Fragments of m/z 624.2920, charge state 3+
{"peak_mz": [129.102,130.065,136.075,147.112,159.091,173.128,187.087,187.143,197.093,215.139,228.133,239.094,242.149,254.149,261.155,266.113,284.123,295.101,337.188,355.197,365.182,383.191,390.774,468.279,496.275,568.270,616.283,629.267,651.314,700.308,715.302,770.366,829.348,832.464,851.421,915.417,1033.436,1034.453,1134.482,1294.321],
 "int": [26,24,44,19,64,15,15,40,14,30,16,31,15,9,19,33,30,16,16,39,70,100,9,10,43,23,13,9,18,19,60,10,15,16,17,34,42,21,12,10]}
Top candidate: AAVQEGDVWSIM[+15.9949]GSYNK (probable)
Modified residues: oxidation on M12 | Error: -1.4 ppm | Measured neutral mass: 1869.854 Da | Order taken from the database: A1-V3, Q4-V8, S10-I11, G13-Y15
Peak annotations:
| m/z | ion |
|---|---|
| 159.091 | imm(W) |
| 715.302 | y(6) |
| 136.075 | imm(Y) |
| 915.417 | y(8) |
| 129.102 | y(1)-H2O |
| 568.270 | y(5) |
| 147.112 | y(1) |
| 261.155 | y(2) |
| 851.421 | y(8)-CH4SO |
| 242.149 | b(3) |
| 770.366 | b(8) |

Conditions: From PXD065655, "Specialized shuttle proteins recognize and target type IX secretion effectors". The biological material was derived from Flavobacterium johnsoniae. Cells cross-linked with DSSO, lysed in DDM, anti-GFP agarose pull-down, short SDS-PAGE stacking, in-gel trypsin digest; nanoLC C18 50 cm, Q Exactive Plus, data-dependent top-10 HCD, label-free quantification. The sample: strain: CJ1827 (streptomycin-resistant derivative of ATCC 17061); material: cell lysate; medium: Casitone Yeast Extract (CYE); extract: anti-GFP co-immunoprecipitation after DSSO cross-linking. Protease: trypsin. The spectra were recorded on Q Exactive Plus. Where isotope peaks gave a fragment's charge, it was converted to its singly charged m/z.